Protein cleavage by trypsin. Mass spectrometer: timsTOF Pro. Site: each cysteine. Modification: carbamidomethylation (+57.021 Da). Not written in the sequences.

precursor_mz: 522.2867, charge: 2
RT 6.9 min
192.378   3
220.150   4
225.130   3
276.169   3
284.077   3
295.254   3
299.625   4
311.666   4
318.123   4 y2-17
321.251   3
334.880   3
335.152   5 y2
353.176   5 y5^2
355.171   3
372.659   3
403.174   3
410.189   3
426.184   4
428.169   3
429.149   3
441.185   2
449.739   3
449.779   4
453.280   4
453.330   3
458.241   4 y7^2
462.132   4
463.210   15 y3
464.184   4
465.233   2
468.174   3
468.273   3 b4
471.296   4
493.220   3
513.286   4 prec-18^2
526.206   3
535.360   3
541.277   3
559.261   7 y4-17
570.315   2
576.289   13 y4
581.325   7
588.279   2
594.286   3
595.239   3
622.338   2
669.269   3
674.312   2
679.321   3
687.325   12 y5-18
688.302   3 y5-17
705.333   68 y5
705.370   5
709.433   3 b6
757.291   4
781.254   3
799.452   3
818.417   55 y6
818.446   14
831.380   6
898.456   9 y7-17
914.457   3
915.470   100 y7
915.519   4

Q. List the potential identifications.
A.
1. KPLEIQCR	0.99

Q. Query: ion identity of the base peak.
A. m/z 915.470 represents y7, namely the last 7 residues (PLEIQCR), charge 1+.

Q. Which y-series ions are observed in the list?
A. y2, y3, y4, y5, y6 and y7.

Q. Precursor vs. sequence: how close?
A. Calc. m/z 522.2870, error -0.5 ppm.

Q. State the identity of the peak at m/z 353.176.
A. Ion: y5^2. m/z: 353.176. Corresponds to the last 5 residues (EIQCR), charge 2+.